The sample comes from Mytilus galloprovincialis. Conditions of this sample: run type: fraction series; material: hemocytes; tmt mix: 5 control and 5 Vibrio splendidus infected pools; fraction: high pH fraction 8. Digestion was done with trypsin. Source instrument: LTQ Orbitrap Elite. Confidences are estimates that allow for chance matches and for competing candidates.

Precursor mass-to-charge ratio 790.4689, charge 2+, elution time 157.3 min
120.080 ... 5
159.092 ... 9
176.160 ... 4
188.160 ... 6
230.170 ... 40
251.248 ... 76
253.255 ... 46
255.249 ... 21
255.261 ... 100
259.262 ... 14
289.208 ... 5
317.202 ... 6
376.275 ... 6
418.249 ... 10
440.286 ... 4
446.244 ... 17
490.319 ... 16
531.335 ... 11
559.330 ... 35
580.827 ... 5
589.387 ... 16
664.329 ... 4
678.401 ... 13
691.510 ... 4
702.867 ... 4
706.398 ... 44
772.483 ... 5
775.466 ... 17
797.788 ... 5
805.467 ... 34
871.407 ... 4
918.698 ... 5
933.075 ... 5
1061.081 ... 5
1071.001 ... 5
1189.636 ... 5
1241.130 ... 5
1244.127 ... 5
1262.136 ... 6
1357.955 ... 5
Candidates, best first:
* (tmt)-SELFVWVGGK(tmt) (99%)
Bonds covered: 8 of 9; From protein: Actin-modulator (MGAL_10B082711, A0A8B6HGI4); Protein positions: 313-322; Protein's organism: Mytilus galloprovincialis; Observed mass: 1578.923 Da
Interpreted peaks: 120.080 -> immonium F | 159.092 -> immonium W | 230.170 -> cleaved tag | 289.208 -> a1 | 317.202 -> b1 | 376.275 -> y1 | 418.249 -> a2 | 446.244 -> b2 | 490.319 -> y3 | 531.335 -> a3 | 559.330 -> b3 | 589.387 -> y4 | 678.401 -> a4 | 706.398 -> b4 | 775.466 -> y5 | 805.467 -> b5